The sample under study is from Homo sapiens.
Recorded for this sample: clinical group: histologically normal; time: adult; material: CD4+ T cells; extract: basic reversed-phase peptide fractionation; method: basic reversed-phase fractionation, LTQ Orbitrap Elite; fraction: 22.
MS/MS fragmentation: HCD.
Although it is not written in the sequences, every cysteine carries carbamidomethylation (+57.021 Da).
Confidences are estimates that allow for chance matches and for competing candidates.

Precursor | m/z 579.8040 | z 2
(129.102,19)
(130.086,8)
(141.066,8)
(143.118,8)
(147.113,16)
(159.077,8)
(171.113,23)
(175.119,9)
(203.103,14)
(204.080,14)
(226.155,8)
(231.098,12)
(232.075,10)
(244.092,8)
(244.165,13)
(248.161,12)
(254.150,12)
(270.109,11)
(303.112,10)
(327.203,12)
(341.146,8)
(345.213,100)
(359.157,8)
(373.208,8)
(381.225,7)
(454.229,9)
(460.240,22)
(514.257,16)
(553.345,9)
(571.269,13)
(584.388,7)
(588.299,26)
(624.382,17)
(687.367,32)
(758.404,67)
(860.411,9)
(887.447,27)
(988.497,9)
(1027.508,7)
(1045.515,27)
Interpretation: LGTEAVQDPTK
Confidence in the match: very strong, 99%
Theoretical neutral mass: 1157.5928 Da
Error: +0.5 ppm
Intensity explained: 82%
Protein's organism: Homo sapiens
Fragment assignments: 129.102 -> y1-18, 130.086 -> y1-17, 141.066 -> internal-GT-18, 143.118 -> a2, 147.113 -> y1, 159.077 -> internal-GT, 171.113 -> b2, 203.103 -> internal-TE-28, 231.098 -> internal-TE, 244.092 -> internal-QD, 244.165 -> a3, 248.161 -> y2, 254.150 -> b3-18, 327.203 -> y3-18, 341.146 -> internal-QDP, 345.213 -> y3, 359.157 -> internal-GTEA, 454.229 -> b5-18, 460.240 -> y4, 514.257 -> y10-18^2, 571.269 -> y5-17, 588.299 -> y5, 687.367 -> y6, 758.404 -> y7, 887.447 -> y8, 988.497 -> y9, 1027.508 -> y10-18, 1045.515 -> y10